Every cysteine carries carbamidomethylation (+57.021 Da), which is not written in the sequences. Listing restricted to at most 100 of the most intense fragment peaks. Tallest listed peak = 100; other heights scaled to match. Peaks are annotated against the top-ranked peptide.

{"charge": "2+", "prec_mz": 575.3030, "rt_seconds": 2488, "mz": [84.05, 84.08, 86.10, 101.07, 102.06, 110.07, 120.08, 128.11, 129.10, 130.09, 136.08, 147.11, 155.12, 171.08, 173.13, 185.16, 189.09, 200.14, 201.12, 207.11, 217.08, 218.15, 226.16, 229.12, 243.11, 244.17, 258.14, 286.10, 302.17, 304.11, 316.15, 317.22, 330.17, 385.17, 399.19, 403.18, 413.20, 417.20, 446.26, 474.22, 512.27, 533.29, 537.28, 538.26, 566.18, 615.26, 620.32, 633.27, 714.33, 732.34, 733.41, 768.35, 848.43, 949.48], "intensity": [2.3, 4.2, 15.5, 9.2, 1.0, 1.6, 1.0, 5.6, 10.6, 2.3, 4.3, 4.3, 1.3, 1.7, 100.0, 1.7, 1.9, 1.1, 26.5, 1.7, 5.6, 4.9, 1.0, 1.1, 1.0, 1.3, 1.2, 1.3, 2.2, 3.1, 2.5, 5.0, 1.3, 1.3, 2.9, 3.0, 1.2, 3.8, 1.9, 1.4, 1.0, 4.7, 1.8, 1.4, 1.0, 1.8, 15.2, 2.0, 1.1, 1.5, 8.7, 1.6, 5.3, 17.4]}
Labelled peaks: 147.11 (y1); 218.15 (y2); 317.22 (y3); 446.26 (y4); 533.29 (y5); 620.32 (y6); 733.41 (y7); 848.43 (y8); 949.48 (y9); 201.12 (b2); 302.17 (b3); 417.20 (b4); 129.10 (y1-H2O); 130.09 (y1-NH3); 200.14 (y2-H2O); 258.14 (y5-H2O++); 399.19 (b4-H2O); 512.27 (b5-H2O); 173.13 (a2); 189.09 (TD-CO internal); 217.08 (TD internal); 229.12 (DI internal); 286.10 (SSE-H2O internal); 304.11 (SSE internal); 316.15 (VTD internal); 330.17 (TDI internal); 403.18 (DISS internal); 84.05 (imm(E-H2O)); 84.08 (imm(K-NH3)); 86.10 (imm(L/I)); 102.06 (imm(E))
Sequence: TVTDISSEVAK
Reliability: firm, 99%
Also possible: none
Mods: none
Formula: C48H84N12O20
Calculated monoisotopic mass: 1148.5925 Da
Mass error: -0.9 ppm
Intensity explained: 85%
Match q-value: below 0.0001
Protein match: C-type lectin domain-containing protein (LOC127354689, A0A8C4ELJ4)

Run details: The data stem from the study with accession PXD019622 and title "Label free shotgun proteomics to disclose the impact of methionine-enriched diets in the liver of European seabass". Source species: Dicentrarchus labrax. Experimental condition: material: liver; time: 85 days of feeding. Proteins were cut into peptides with trypsin. Spectrometer: Q Exactive.